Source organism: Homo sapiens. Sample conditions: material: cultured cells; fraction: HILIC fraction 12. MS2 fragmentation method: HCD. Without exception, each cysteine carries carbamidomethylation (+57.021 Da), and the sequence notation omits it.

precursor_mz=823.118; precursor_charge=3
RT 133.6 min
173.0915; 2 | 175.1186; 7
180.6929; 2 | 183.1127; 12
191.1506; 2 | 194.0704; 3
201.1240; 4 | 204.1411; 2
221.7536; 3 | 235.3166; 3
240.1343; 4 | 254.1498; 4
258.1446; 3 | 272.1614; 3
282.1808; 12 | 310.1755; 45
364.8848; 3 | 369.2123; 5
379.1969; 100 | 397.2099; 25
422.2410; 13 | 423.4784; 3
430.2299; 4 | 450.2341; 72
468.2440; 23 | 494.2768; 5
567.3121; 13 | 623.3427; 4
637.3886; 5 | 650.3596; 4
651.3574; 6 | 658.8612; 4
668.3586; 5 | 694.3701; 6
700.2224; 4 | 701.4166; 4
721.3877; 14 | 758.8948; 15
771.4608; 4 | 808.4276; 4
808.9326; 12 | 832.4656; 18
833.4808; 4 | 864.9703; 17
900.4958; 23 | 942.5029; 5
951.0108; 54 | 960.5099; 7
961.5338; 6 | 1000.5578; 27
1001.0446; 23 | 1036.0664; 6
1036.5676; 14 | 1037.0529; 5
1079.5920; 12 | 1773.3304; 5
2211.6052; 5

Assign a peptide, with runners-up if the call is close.
(-17.03)-QVVSAVTALVEAAERQPLQATFR 99%

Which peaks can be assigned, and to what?
y1 (175.1186) | y4 (494.2768) | y7 (832.4656) | y8 (960.5099) | y10^2+ (623.3427) | y11^2+ (658.8612) | y12^2+ (694.3701) | y13^2+ (758.8948) | y14^2+ (808.4276) | y15^2+ (864.9703) | y16^2+ (900.4958) | y17^2+ (951.0108) | y18^2+ (1000.5578) | y19^2+ (1036.0664) | y20^2+ (1079.5920) | b3 (310.1755) | b4 (397.2099) | b5 (468.2440) | b6 (567.3121) | b7 (668.3586) | y8-18 (942.5029) | b4-18 (379.1969) | b5-18 (450.2341) | b7-18 (650.3596) | b8-18 (721.3877) | a2 (183.1127) | a3 (282.1808) | a4 (369.2123) | int(TA) (173.0915) | int(VT) (201.1240) | int(VSA-18) (240.1343) | int(AVT-18) (254.1498) | int(VSA) (258.1446) | int(AVT) (272.1614)

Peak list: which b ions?
b3, b4, b5, b6 and b7.

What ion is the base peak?
m/z 379.1969 is identified as b4-18, representing the first 4 residues (QVVS), charge 1+ after loss of water.

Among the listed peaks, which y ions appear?
y1, y4, y7, y8, y10, y11, y12, y13, y14, y15, y16, y17, y18, y19 and y20.